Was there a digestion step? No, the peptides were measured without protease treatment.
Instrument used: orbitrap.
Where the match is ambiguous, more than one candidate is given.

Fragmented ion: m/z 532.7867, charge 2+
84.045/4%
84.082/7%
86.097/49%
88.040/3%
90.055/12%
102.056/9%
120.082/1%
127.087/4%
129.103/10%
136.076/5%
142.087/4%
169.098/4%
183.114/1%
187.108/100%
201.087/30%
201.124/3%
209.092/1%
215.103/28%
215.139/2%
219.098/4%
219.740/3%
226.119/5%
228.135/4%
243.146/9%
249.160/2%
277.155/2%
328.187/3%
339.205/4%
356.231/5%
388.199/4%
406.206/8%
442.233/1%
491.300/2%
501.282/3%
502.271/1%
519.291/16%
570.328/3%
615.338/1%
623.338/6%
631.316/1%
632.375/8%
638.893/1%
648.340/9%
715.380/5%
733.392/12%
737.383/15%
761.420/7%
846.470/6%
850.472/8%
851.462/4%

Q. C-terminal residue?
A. That is alanine (A).

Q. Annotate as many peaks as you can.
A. 84.05 (imm E-H2O) | 84.08 (imm K-NH3) | 86.10 (imm L/I) | 88.04 (a1) | 90.06 (y1) | 102.06 (imm E) | 136.08 (imm Y) | 187.11 (a2) | 201.09 (y2-H2O) | 215.10 (b2) | 219.10 (y2) | 228.14 (int. IN) | 243.15 (int. NK) | 277.16 (b5-NH3^2) | 328.19 (b3) | 356.23 (int. INK) | 406.21 (int. NKY) | 442.23 (b4) | 519.29 (int. INKY) | 570.33 (b5) | 623.34 (y5) | 715.38 (b6-H2O) | 733.39 (b6) | 737.38 (y6) | 846.47 (b7) | 850.47 (y7)

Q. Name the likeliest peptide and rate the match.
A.
* DVINKYLEA 99%

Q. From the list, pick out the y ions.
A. y1, y2, y5, y6 and y7.

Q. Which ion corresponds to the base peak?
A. The ion at m/z 187.108 is a2, corresponding to the first 2 residues (DV), charge 1+, minus CO.

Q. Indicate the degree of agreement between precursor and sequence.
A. Against the calculated m/z of 532.7848, the error is +3.6 ppm.

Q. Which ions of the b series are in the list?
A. b2, b3, b4, b5, b6 and b7.